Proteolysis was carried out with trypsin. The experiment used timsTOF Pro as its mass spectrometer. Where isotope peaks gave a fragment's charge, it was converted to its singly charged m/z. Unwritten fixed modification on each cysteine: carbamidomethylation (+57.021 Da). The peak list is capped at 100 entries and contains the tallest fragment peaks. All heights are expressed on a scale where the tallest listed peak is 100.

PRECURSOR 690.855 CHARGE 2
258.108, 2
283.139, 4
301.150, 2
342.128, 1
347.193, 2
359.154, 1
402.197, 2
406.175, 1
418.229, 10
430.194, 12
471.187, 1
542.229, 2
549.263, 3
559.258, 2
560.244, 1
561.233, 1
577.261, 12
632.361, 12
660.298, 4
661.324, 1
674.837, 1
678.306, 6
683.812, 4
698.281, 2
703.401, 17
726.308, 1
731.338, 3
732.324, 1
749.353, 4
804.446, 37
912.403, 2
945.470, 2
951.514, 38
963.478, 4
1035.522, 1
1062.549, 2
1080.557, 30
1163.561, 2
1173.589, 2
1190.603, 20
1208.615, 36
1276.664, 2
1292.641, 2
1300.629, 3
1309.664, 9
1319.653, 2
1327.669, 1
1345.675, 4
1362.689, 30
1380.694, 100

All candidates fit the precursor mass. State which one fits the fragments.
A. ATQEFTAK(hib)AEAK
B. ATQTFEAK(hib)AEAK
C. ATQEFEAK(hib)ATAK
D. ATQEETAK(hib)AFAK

Option A.

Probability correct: 90%
Assignments:
347.193  y3+
418.229  y4+
632.361  y5+
703.401  y6+
804.446  y7+
951.514  y8+
1080.557  y9+
1208.615  y10+
1309.664  y11+
301.150  b3+
430.194  b4+
577.261  b5+
678.306  b6+
749.353  b7+
963.478  b8+
1163.561  b10+
1062.549  y9-H2O+
1190.603  y10-H2O+
1292.641  y11-NH3+
283.139  b3-H2O+
660.298  b6-H2O+
731.338  b7-H2O+
732.324  b7-NH3+
945.470  b8-H2O+
402.197  a4+
549.263  a5+
1380.694  prec+
258.108  QE internal
359.154  TQE internal